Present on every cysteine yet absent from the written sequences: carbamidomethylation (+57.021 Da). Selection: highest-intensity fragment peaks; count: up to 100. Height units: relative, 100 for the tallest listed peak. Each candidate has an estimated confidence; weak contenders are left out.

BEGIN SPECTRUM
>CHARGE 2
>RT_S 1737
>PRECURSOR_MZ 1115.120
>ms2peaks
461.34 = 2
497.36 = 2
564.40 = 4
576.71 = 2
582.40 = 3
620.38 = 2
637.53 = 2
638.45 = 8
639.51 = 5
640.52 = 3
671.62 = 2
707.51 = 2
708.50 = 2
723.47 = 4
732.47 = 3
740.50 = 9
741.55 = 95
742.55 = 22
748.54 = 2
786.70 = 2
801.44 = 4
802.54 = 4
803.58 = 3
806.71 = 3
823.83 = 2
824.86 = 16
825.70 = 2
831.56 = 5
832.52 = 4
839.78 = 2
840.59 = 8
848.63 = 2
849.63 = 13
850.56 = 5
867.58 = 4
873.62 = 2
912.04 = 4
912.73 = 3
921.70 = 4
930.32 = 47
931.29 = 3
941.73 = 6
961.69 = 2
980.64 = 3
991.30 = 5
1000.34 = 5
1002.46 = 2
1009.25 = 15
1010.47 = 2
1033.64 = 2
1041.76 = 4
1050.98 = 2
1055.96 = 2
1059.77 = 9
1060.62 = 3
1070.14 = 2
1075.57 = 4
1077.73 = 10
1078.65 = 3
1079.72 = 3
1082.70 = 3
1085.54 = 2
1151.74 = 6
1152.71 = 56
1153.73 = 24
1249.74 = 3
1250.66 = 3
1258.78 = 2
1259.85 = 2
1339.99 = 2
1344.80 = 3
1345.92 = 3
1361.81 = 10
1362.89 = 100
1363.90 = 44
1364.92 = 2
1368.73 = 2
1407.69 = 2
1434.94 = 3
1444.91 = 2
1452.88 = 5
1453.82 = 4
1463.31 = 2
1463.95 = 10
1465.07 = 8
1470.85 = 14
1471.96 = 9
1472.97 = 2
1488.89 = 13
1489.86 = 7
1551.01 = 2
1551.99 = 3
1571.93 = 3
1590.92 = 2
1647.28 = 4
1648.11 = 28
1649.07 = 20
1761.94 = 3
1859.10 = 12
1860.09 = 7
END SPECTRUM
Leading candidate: LVGTPNPSTPLPNTVPQFIAR(+10)
Est. probability: 0.99
Mods: a heavy SILAC label on R21; From protein: RNA-binding protein with multiple splicing (Rbpms, Q9WVB0); Taxon: Mus musculus
Labelled peaks: 1362.89 y_12; 741.55 y_6; 1152.71 y_10; 930.32 y_17^2+; 1363.90 y_12 M+1; 1648.11 y_15; 1153.73 y_10 M+1; 742.55 y_6 M+1; 1649.07 y_15 M+1; 824.86 y_15^2+; 1009.25 y_19^2+; 1470.85 b_15-18; 849.63 b_9-18; 1488.89 b_15; 1859.10 y_17; 1077.73 b_11; 1463.95 y_13; 1361.81 a_14; 1059.77 b_11-18; 1471.96 b_15-18 M+1; 1465.07 y_13 M+1; 840.59 y_7; 1489.86 b_15 M+1; 1860.09 y_17 M+1; 941.73 y_8; 867.58 b_9; 564.40 b_6-18; 1345.92 y_12-17; 980.64 y_18^2+; 1344.80 y_12-18; 1078.65 b_11 M+1; 732.47 y_13^2+; 582.40 b_6; 748.54 b_8-18; 1551.01 y_14

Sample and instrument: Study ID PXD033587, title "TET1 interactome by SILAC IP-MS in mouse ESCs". Taxonomy: Mus musculus. Sample conditions: material: embryonic stem cells; silac mix: empty vector IP (light) vs Tet1 FLAG IP (heavy). The sample was digested using trypsin. Mass spectrometer LTQ Orbitrap Velos, fragmentation CID. Fragments were measured at unit resolution, so match them within 0.5 m/z.